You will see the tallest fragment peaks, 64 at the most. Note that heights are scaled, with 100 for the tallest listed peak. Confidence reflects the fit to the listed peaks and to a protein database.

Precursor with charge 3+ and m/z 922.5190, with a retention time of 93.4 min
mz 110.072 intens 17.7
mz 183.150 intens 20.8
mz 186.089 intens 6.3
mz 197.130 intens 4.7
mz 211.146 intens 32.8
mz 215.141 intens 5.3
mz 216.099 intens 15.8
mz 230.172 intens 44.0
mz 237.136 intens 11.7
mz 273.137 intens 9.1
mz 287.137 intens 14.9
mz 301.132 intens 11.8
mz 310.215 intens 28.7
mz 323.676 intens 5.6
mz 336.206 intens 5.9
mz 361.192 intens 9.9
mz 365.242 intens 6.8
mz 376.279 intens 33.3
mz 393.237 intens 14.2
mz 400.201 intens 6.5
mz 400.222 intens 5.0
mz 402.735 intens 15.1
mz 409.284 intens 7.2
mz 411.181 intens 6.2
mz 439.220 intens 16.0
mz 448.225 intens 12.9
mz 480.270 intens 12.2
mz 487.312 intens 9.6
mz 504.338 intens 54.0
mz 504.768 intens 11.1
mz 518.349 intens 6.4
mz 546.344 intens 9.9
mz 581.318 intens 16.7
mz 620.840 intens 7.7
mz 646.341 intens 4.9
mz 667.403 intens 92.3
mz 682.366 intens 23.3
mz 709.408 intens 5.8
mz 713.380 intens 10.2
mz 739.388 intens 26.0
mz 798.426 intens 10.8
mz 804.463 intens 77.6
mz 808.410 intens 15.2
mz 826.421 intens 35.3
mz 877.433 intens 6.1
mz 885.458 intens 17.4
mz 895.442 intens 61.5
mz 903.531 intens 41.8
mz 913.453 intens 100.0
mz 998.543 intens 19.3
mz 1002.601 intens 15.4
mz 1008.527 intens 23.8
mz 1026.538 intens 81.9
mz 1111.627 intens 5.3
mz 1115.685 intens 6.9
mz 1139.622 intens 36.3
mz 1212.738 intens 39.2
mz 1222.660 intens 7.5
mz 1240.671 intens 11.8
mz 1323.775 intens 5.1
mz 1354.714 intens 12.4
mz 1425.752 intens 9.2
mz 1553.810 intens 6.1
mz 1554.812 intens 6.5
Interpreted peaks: b7 913.453, y3 667.403, b8 1026.538, y4 804.463, b7-H2O 895.442, y2 504.338, tag ion 230.172, y5 903.531, y8 1212.738, b9 1139.622, b6 826.421, y1 376.279, int PL 211.146, int PLV 310.215, b5 739.388, b8-H2O 1008.527, b4 682.366, int PL-CO 183.150, a8 998.543, immonium H 110.072, a7 885.458, b3 581.318, int TN 216.099, y6 1002.601, b6-H2O 808.410, y4^2+ 402.735, int TNA 287.137, b1 393.237, b11 1354.714, b2 480.270, int HY 301.132, b10 1240.671, int VH 237.136, a6 798.426, int PLVVH 546.344, y2-NH3 487.312, b12 1425.752, int HY-CO 273.137, b10-H2O 1222.660, int PLVV 409.284, y7 1115.685, a1 365.242, int VHY 400.201, b13 13C 1554.812, int NA 186.089, b13 1553.810, int VVH 336.206, int PLVVHY 709.408, a9 1111.627, int LT 215.141, y9-NH3 1323.775, int LTNA 400.222, int LT-H2O 197.130
Candidate: (tmt)-YSTTGSSLLTNAQPLVVHYQK(tmt)
Posterior probability: 0.99
Mods: a TMT 6/10/11-plex tag on the N-terminus and a TMT 6/10/11-plex tag on K21
Chemical formula: C119[13C]8H203N29[15N]2O37
Calculated mass: 2764.5165 Da
Explained intensity: 93%
Bond coverage: 20 of 20
From protein: Amidophosphoribosyltransferase (purF, B8FP02)
Protein positions: 88-108

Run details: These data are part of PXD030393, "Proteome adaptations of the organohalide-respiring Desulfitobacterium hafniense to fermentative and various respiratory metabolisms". Taxonomy: Desulfitobacterium hafniense DCB-2. Conditions of this sample: strain: DCB-2; material: cells; extract: OFF-Gel peptide fraction; fraction: 12. Proteolysis: trypsin. Instrument and fragmentation method: Orbitrap Fusion Lumos, HCD.